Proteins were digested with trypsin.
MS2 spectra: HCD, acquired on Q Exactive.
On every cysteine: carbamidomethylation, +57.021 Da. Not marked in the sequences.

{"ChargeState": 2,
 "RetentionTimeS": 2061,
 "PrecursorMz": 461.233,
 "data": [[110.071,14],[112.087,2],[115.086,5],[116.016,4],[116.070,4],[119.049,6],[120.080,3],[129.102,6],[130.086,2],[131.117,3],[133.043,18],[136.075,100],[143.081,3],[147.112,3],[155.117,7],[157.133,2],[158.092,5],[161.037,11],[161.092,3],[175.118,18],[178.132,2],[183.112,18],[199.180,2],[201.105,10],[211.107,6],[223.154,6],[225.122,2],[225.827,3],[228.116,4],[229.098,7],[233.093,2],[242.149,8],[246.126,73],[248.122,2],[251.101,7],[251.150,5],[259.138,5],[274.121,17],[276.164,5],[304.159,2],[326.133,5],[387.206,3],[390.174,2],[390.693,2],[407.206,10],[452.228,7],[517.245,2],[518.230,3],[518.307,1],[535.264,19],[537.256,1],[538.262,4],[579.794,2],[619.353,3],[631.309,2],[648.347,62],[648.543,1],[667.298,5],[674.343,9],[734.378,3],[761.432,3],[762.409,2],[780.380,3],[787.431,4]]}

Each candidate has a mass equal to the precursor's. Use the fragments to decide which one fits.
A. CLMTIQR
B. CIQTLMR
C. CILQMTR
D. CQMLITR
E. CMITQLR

Choose C, CILQMTR. For the b and y ions, the match counts are 4 for A, 4 for B, 8 for C, 3 for D and 2 for E.

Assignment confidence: confident, 99%
Ions assigned:
- immonium R-NH3, 112.09
- a1, 133.04
- y1-NH3, 158.09
- y1, 175.12
- MT internal, 233.09
- LQ internal, 242.15
- a2, 246.13
- y2-NH3, 259.14
- b2, 274.12
- y2, 276.16
- b3, 387.21
- y3, 407.21
- prec-H2O++, 452.23
- y4, 535.26
- y5, 648.35
- y6, 761.43